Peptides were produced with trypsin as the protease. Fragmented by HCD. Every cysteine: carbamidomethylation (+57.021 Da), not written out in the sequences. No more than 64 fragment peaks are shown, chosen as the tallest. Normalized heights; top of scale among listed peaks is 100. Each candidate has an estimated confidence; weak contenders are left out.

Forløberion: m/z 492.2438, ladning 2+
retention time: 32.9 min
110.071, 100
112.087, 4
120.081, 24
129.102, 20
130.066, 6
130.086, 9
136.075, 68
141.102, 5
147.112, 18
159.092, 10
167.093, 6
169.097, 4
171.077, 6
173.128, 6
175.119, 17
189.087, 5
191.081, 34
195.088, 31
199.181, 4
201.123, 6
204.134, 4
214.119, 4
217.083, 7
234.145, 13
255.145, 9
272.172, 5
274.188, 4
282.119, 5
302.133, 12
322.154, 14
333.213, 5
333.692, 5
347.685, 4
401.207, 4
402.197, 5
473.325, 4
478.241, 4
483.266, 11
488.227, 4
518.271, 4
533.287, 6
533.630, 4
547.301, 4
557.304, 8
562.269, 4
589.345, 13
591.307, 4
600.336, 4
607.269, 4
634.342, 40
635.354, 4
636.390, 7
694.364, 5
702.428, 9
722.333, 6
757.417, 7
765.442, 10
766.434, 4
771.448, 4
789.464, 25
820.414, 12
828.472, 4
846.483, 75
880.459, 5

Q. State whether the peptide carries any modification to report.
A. No, none.

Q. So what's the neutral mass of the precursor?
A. Subtract 1.00728 from the m/z and multiply the result by 2: 982.473 Da.

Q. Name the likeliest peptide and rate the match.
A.
1. YWSDVVSK (near certain, 99%)

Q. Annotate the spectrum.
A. y1-18 = 129.102, y1-17 = 130.086, imm. Y = 136.075, y1 = 147.112, imm. W = 159.092, y2 = 234.145, SDV internal = 302.133, a2 = 322.154, y3 = 333.213, y7-17^2+ = 402.197, y5 = 547.301, y6 = 634.342, y7 = 820.414

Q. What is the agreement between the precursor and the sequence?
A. The calculated value is m/z 492.2453, and the resulting error is -3.0 ppm.

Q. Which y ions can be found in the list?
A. y1, y2, y3, y5, y6 and y7.